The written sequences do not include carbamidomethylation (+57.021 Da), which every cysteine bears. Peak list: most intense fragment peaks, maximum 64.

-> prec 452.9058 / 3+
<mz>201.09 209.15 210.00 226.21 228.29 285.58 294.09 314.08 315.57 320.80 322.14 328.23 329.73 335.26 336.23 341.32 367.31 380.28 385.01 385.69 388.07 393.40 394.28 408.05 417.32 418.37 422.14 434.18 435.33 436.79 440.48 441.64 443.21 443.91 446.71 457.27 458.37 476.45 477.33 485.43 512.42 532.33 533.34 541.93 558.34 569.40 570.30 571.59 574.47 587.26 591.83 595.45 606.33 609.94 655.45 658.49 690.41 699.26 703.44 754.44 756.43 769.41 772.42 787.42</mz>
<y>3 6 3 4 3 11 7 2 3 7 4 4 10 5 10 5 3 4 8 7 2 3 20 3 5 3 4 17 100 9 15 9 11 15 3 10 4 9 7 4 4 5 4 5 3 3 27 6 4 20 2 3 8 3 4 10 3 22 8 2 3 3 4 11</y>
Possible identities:
- KSLEEAEIYFK (confidence 99%)
Formula: C63H97N13O20; Monoisotopic mass: 1355.6973 Da; Mass error: -1.3 ppm; Matched intensity: 25%; Cleavages seen: 4 of 10; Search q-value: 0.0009; Order taken from the database: K1-E5, Y9-K11
Annotation:
457.27 → y3
570.30 → y4
699.26 → y5
587.26 → b5
658.49 → b6
329.73 → b6²⁺
787.42 → b7
394.28 → b7²⁺

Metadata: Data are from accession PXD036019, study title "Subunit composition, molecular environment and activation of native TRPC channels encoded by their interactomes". The study covers Mus musculus and Rattus norvegicus. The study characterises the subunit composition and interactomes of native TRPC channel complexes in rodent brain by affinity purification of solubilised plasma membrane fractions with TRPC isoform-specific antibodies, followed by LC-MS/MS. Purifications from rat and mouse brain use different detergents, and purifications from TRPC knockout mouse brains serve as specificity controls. Experimental condition: material: brain plasma membrane-enriched fraction; genotype: wild type; extract: solubilised in ComplexioLyte CL-47. Enzyme: trypsin. The fragment scans are low resolution (about ±0.5 m/z).